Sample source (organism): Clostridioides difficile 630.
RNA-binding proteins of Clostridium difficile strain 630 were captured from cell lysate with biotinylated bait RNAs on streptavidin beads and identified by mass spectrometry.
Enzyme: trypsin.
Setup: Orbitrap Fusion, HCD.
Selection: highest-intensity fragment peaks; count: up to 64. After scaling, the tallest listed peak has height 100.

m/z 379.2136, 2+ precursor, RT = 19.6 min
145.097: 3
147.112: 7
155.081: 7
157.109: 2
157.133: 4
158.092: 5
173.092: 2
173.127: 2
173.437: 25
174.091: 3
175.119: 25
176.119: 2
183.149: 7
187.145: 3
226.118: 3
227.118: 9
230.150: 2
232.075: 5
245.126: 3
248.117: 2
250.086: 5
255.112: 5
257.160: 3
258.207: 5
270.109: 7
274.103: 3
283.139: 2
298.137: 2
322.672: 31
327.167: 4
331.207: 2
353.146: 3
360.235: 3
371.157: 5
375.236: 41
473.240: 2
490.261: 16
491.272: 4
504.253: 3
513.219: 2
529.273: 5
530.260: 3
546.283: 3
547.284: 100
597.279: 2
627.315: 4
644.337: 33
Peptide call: LPGDTVR [near certain]
PTMs: none | Chemical formula: C32H56N10O11 | Calculated monoisotopic mass: 756.4130 Da | Precursor error: -0.5 ppm | Cleavages seen: 5 of 6 | Source protein: Lon protease (lon, Q180E4) | Protein positions: 84-90 | Observed mass: 756.413 Da
Annotation: 155.081 int PG; 157.109 y(1)-H2O; 158.092 y(1)-NH3; 175.119 y(1); 183.149 a(2); 257.160 y(2)-NH3; 270.109 int PGD; 274.103 int GDT; 322.672 y(6)++; 371.157 int PGDT; 375.236 y(3); 473.240 y(4)-NH3; 490.261 y(4); 529.273 y(5)-H2O; 530.260 y(5)-NH3; 547.284 y(5); 627.315 y(6)-NH3; 644.337 y(6)